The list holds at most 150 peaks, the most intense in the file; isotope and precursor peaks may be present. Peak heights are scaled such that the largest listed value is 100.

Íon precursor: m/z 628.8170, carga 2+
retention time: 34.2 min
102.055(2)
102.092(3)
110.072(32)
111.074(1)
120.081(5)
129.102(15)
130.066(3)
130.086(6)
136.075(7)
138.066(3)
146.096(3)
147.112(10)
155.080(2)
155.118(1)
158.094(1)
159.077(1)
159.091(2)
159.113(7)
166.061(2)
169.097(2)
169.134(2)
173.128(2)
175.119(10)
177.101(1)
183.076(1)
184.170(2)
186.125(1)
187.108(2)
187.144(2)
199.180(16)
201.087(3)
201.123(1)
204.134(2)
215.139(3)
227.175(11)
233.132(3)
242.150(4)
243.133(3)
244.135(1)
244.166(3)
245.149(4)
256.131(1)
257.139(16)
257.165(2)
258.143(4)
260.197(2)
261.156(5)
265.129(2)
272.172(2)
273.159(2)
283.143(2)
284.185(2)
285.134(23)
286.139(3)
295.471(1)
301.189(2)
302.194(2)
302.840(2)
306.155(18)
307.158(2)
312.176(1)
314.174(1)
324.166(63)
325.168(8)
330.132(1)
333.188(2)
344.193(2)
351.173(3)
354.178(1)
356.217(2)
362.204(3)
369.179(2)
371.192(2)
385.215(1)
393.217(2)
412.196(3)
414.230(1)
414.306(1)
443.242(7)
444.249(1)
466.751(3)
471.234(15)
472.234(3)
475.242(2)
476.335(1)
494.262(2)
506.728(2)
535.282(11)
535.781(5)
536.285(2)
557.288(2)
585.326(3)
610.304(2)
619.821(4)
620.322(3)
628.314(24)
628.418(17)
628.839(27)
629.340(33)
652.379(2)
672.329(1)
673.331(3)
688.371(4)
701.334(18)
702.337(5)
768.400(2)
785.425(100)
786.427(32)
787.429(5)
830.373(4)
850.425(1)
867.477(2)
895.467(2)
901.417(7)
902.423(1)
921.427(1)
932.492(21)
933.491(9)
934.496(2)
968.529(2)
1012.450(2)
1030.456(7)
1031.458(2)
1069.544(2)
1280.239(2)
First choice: LLEAEPEYHR
Confidence: very high, 99%
Modified residues: none
Monoisotopic mass: 1255.6197 Da
Intensity explained: 18%
Taxon: Mus musculus
Precursor neutral mass: 1255.619 Da
Order not fixed by the main ion series: P6-E7
Peak identities:
  110.072 imm(H)
  701.334 y(5)
  199.180 a(2)
  227.175 b(2)
  175.119 y(1)
  136.075 imm(Y)
  1030.456 y(8)
  901.417 y(7)
  702.337 y(5) 13C
  830.373 y(6)
  351.173 y(5)++
  102.055 imm(E)
  356.217 b(3)
  1031.458 y(8) 13C
  475.242 y(3)
  506.728 y(8)-H2O++
  1012.450 y(8)-H2O
  330.132 internal EAE
  902.423 y(7) 13C
  312.176 y(2)
  111.074 imm(H) 13C
  158.094 y(1)-NH3
Probably mixed in: SVHFPGQAVGTR, charge 2, m/z 628.33; its peaks: b(2) 187.108, b(3) 324.166, y(3) 333.188, b(4) 471.234, y(7) 688.371, y(8) 785.425, y(9) 932.492

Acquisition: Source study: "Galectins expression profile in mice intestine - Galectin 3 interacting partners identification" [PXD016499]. The sample comes from Mus musculus. The sample: strain: C57BL/6; material: jejunum enterocytes. Enzymatic digestion was performed using trypsin. Ion dissociation was performed by HCD.